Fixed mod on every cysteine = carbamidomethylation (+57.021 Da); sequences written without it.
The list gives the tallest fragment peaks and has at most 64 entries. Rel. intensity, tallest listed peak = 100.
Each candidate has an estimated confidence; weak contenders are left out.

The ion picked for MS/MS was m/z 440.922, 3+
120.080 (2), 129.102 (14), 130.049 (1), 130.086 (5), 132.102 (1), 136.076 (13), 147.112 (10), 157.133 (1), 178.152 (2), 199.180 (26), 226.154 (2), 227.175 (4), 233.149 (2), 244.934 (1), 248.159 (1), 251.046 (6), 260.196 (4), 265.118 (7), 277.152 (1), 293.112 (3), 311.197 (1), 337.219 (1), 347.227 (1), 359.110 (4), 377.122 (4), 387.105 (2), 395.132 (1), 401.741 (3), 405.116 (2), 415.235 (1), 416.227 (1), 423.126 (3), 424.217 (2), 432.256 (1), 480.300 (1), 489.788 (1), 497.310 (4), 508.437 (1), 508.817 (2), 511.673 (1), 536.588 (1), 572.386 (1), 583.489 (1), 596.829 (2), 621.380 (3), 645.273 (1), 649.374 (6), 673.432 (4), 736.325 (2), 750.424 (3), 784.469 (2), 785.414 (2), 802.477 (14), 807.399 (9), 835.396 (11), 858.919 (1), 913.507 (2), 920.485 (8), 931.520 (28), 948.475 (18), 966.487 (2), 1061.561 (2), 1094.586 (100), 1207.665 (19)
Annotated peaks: 147.112 -> y1+, 260.196 -> y2+, 572.386 -> y5+, 673.432 -> y6+, 337.219 -> y6++, 802.477 -> y7+, 401.741 -> y7++, 931.520 -> y8+, 1094.586 -> y9+, 1207.665 -> y10+, 227.175 -> b2+, 1061.561 -> b9+, 129.102 -> y1-H2O+, 130.086 -> y1-NH3+, 784.469 -> y7-H2O+, 913.507 -> y8-H2O+, 199.180 -> a2+, 265.118 -> internal YE-CO, 277.152 -> internal IY, 293.112 -> internal YE, 136.076 -> imm(Y)
What it could be:
1. LIYEETRGVLK (99%)
Mods: none
Monoisotopic mass: 1319.7449 Da
Explained intensity: 68%
Bond coverage: 8 of 10
Protein: Histone H4 (H4C1, P62805)
Protein positions: 50-60
Taxon: Homo sapiens

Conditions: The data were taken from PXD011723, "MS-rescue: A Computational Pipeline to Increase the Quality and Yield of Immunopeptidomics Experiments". Source organism: Homo sapiens. Recorded for this sample: strain: Jurkat; material: cells; health: T-cell acute lymphoblastic leukemia; treatment: lysis with sodium deoxycholate; dose: 0.25% (w/v); extract: HLA class I immunoprecipitation (W6/32); fraction: pooled odd fractions. Digestion protocol: none (no protease). The measurements were made on Orbitrap Fusion Lumos.